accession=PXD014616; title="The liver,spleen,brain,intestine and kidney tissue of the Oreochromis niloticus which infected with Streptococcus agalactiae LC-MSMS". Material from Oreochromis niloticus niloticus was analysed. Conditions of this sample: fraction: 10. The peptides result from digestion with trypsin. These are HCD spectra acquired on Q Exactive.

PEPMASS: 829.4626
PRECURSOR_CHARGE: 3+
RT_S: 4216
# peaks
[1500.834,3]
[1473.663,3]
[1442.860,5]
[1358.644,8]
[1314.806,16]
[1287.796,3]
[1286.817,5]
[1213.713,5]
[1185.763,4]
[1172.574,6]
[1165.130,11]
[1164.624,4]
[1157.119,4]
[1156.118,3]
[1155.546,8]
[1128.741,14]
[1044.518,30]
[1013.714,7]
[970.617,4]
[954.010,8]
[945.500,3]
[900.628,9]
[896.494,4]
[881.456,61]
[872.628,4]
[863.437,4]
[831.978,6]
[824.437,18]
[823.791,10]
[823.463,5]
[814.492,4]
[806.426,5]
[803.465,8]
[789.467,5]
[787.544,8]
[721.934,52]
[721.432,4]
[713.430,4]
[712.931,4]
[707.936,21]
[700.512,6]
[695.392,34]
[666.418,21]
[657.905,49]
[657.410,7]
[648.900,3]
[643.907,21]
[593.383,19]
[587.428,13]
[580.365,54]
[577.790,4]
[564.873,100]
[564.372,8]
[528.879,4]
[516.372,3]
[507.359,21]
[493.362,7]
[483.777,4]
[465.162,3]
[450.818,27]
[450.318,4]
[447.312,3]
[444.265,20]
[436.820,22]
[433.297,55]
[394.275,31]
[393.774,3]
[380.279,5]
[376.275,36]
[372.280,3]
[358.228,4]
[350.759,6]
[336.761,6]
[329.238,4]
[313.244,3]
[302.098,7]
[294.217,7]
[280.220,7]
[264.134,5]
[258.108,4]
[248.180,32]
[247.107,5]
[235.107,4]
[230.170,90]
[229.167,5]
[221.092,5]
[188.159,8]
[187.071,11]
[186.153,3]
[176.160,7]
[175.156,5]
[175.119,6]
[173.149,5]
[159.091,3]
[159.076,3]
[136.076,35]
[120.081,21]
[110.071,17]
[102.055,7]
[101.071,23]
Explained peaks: 376.275 y1; 433.297 y2; 580.365 y3; 695.392 y4; 824.437 y5; 881.456 y6; 1044.518 y7; 1172.574 y8; 1358.644 y10; 1473.663 y11; 587.428 b1; 294.217 b1++; 700.512 b2; 350.759 b2++; 787.544 b3; 394.275 b3++; 900.628 b4; 450.818 b4++; 1013.714 b5; 507.359 b5++; 1128.741 b6; 564.873 b6++; 1185.763 b7; 593.383 b7++; 1314.806 b8; 657.905 b8++; 1442.860 b9; 721.934 b9++; 803.465 b10++; 831.978 b11++; 896.494 b12++; 954.010 b13++; 806.426 y5-H2O; 863.437 y6-H2O; 1155.546 y8-NH3; 577.790 y8-H2O++; 648.900 b8-H2O++; 712.931 b9-H2O++; 945.500 b13-NH3++; 872.628 a4; 823.463 parent-H2O+++; 823.791 parent-NH3+++; 159.076 int GE-CO; 187.071 int GE; 221.092 int YG; 258.108 int EQ; 302.098 int DGE; 465.162 int YGED; 101.071 Imm-Q; 102.055 Imm-E; 120.081 Imm-F; 136.076 Imm-Y; 230.170 tag ion; 713.430 b9-H2O++ M+1
Best match: (+229.16)-K(+229.16)LSLLDGEQYGEDFGK(+229.16) (0.99)
Mods: a TMT 6/10/11-plex tag on the N-terminus, a TMT 6/10/11-plex tag on K1 and a TMT 6/10/11-plex tag on K16 | Theoretical neutral mass: 2485.3673 Da | Matched intensity: 74% | Bonds covered: 15 of 15 | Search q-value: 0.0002 | Observed mass: 2485.366 Da | Order not fixed by the main ion series: none